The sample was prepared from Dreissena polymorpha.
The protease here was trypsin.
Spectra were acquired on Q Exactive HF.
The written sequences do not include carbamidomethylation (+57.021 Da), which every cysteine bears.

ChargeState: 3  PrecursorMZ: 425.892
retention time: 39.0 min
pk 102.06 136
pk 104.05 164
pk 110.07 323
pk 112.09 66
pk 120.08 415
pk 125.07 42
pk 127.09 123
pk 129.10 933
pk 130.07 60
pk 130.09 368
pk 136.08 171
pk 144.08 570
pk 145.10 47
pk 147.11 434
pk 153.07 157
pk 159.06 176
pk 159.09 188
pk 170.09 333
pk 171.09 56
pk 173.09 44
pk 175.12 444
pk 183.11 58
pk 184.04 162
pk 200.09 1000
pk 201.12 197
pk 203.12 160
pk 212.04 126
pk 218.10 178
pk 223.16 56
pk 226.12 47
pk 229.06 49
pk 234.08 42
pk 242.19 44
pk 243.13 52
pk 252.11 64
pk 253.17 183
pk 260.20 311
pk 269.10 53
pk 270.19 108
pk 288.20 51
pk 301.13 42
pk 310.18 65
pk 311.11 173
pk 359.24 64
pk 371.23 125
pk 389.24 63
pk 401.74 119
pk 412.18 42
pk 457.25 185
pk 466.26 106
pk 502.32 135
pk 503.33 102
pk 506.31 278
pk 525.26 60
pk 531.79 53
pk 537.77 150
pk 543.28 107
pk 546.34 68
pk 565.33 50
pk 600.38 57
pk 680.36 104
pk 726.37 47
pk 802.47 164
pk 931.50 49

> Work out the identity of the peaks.
y1 = 147.11, y2 = 260.20, y3 = 389.24, y4 = 502.32, y7 = 802.47, y7²⁺ = 401.74, y8 = 931.50, y8²⁺ = 466.26, y1-H2O = 129.10, y1-NH3 = 130.09, y2-H2O = 242.19, y3-H2O = 371.23, y8-H2O²⁺ = 457.25, b2-NH3 = 229.06, a2 = 218.10, immonium E = 102.06, immonium M = 104.05

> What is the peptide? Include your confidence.
1) NMVEGDKLELK, confident